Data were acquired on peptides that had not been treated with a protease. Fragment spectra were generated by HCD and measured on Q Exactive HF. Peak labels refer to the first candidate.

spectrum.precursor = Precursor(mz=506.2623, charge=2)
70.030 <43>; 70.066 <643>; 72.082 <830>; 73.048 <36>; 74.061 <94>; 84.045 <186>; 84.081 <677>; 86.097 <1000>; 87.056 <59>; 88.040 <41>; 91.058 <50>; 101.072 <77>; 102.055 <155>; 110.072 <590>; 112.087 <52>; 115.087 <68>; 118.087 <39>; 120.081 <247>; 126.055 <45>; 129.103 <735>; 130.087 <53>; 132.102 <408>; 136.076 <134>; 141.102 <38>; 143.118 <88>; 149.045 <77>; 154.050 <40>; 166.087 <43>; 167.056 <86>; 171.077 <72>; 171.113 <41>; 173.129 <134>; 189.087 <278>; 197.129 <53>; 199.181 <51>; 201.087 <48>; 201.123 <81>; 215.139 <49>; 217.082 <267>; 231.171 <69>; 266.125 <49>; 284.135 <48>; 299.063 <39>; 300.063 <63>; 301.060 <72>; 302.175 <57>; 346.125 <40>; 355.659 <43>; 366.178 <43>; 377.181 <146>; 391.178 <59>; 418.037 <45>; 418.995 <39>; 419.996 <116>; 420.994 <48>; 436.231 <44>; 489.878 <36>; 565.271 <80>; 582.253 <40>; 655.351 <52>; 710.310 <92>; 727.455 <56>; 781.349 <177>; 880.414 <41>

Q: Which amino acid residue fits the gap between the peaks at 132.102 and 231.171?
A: The two peaks differ by 99.069; this matches valine (V), residue mass 99.068.

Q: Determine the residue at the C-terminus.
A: L/I, that is, leucine or isoleucine.

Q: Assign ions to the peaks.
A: 132.102 is y1+ +L, 231.171 is y2+ +V, 217.082 is b2+ +SE, 346.125 is b3+ +E, 582.253 is b5+ +VH, 710.310 is b6+ +Q, 355.659 is b6++, 781.349 is b7+ +A, 391.178 is b7++, 880.414 is b8+ +V, 189.087 is a2+, 143.118 is AV-CO internal, 171.113 is AV internal, 266.125 is HQ internal, 366.178 is EVH internal, 436.231 is VHQA internal, 72.082 is imm(V), 84.045 is imm(E-H2O), 86.097 is imm(L/I), 101.072 is imm(Q), 102.055 is imm(E), 110.072 is imm(H)

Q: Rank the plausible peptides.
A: {"SEEVHQAVL": 0.98}

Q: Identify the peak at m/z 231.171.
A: m/z 231.171 is y2+: the last 2 residues (VL), charge 1+.

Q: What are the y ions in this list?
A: y1 and y2.

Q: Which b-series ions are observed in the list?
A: b2, b3, b5, b6, b7 and b8.

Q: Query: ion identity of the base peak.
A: The signal at m/z 86.097 is annotated imm(L/I): the immonium ion of leucine or isoleucine.